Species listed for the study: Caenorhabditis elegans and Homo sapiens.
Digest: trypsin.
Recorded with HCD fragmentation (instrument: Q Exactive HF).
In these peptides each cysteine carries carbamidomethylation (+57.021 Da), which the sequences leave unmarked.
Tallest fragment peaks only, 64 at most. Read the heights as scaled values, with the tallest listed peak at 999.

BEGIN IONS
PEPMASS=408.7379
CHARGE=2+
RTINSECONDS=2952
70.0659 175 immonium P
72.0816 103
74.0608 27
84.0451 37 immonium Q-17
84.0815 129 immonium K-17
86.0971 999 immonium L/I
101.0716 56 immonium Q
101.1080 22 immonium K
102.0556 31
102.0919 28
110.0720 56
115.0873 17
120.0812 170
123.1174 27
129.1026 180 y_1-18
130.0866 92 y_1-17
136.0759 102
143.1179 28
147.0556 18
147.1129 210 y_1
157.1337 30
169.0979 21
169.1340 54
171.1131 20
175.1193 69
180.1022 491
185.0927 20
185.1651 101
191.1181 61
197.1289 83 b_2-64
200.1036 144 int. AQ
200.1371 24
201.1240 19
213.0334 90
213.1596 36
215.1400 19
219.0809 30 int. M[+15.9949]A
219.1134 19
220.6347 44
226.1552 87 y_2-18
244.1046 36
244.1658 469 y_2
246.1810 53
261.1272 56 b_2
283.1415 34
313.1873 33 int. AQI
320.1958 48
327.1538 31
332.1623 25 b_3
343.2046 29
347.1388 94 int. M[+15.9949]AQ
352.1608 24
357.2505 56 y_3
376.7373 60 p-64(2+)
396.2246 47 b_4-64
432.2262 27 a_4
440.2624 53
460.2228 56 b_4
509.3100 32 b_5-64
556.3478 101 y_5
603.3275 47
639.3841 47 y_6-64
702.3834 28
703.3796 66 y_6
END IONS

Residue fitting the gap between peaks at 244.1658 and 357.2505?
gap=113.0847; residue=leucine or isoleucine (L/I); residue mass=113.0841

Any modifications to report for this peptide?
Yes (oxidation on M2).

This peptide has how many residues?
7 residues in total.

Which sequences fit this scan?
LM[+15.9949]AQIPK, confident, 99%